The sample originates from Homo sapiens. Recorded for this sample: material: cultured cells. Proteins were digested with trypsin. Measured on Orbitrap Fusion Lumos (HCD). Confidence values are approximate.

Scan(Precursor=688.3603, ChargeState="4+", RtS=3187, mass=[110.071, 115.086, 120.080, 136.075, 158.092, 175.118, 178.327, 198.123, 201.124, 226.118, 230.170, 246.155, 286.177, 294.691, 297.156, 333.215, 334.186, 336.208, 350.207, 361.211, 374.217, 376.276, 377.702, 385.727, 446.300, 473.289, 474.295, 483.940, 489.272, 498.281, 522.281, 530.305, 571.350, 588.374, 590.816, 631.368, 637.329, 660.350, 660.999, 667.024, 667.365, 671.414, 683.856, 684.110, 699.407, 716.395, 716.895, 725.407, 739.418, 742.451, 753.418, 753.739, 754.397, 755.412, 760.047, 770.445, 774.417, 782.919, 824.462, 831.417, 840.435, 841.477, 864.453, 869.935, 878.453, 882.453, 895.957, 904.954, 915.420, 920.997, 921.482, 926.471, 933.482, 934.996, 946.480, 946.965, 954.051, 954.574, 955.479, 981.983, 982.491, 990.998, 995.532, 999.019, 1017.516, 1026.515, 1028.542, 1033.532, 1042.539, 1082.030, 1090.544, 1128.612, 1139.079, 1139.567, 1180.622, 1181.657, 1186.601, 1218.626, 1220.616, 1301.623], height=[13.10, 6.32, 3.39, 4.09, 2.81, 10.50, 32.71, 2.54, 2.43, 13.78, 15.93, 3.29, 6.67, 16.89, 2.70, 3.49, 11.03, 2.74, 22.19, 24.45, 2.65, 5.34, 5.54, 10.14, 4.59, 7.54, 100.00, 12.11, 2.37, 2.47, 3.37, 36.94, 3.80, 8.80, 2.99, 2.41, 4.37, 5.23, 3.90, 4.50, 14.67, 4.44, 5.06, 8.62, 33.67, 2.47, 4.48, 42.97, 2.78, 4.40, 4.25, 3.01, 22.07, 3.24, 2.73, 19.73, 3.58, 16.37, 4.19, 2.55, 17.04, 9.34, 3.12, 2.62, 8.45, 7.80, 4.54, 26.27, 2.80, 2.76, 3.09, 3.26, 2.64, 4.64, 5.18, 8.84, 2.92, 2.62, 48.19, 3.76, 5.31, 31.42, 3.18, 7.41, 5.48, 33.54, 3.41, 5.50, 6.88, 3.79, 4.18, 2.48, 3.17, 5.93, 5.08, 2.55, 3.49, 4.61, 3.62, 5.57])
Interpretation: (tmt)-MLPQAATEDDIRGQLQSHGVQAR 99%
Mods: a TMT 6/10/11-plex tag on the N-terminus; Chemical formula: C112[13C]4H193N36[15N]O38S; Precursor error: -0.4 ppm; Share of listed intensity explained: 81%; Protein: RNA-binding protein 10 (RBM10, P98175); Location: 135-157; Protein's organism: Homo sapiens
Peak labels:
mz,ion
474.295,b2
955.479,y17²⁺
725.407,y13²⁺
530.305,y5
699.407,b4
1026.515,y19²⁺
990.998,y18²⁺
904.954,y16²⁺
361.211,b1
754.397,y7
770.445,b5
840.435,y15²⁺
782.919,y14²⁺
230.170,whole tag
667.365,y6
226.118,internal PQ
110.071,imm(H)
483.940,y13³⁺
334.186,y6²⁺
175.118,y1
841.477,b6
946.965,y17-NH3²⁺
684.110,p-NH3⁴⁺
878.453,b14²⁺
882.453,y8
473.289,y4
999.019,b16²⁺
1042.539,b17²⁺
1139.567,b19²⁺
1301.623,b10
377.702,y7²⁺
1033.532,b17-H2O²⁺
1017.516,y19-H2O²⁺
982.491,y18-NH3²⁺
660.350,y12-NH3²⁺
946.480,y17-H2O²⁺
1180.622,y11
683.856,p-H2O⁴⁺
934.996,b15²⁺
446.300,a2
895.957,y16-H2O²⁺
716.895,y13-NH3²⁺
671.414,a4
742.451,a5
637.329,y17³⁺
753.418,b5-NH3
824.462,b6-NH3
1090.544,y20²⁺
660.999,y18³⁺
571.350,b3
1082.030,y20-NH3²⁺
981.983,y18-H2O²⁺
774.417,y14-NH3²⁺
333.215,a1
1186.601,b9
522.281,y14³⁺
246.155,y2
926.471,b15-NH3²⁺
995.532,y9
1139.079,y21²⁺
864.453,y8-H2O
590.816,y11²⁺
158.092,y1-NH3
760.047,b19³⁺
297.156,internal PQA
374.217,y3
869.935,b14-NH3²⁺
198.123,internal PQ-CO
716.395,y13-H2O²⁺
489.272,y9-H2O²⁺